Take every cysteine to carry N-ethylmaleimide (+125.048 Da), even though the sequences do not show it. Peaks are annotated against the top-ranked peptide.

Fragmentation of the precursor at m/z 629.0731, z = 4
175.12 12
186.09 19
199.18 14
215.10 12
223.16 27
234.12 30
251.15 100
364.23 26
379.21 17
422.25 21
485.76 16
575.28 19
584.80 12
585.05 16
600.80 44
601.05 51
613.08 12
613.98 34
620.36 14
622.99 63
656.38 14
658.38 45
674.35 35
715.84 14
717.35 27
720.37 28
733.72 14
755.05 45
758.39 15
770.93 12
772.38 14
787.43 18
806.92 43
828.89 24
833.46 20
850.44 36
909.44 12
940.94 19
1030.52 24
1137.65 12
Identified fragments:
720.37 → y6
833.46 → y7
485.76 → y8++
828.89 → y14++
940.94 → y16++
717.35 → y19+++
755.05 → y20+++
600.80 → y21++++
251.15 → b2
364.23 → b3
772.38 → b14++
656.38 → y6-CH4SO
223.16 → a2
613.08 → p-CH4SO++++
601.05 → y21++++ M+1
Call: IHLGIVSHDADTFHHIGQM[+15.9949]IQK
Probability: 0.90
Runners-up: nothing close
Modifications: oxidation on M19
Formula: C111H173N33O32S
Monoisotopic mass: 2512.2645 Da
Neutral mass: 2512.263 Da
Stretches of unproven order: G4-V6, S7-H8, D9-H14, G17-K22

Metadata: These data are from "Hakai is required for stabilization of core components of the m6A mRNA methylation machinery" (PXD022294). Derived from Drosophila melanogaster. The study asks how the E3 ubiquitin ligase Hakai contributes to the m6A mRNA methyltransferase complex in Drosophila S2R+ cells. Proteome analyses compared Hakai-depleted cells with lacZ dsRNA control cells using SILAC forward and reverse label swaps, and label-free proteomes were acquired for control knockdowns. The sample: strain: S2R+; material: cells; genotype: control knockdown (lacZ dsRNA). The digest was prepared with trypsin. Fragmentation by HCD; spectra measured on Q Exactive Plus.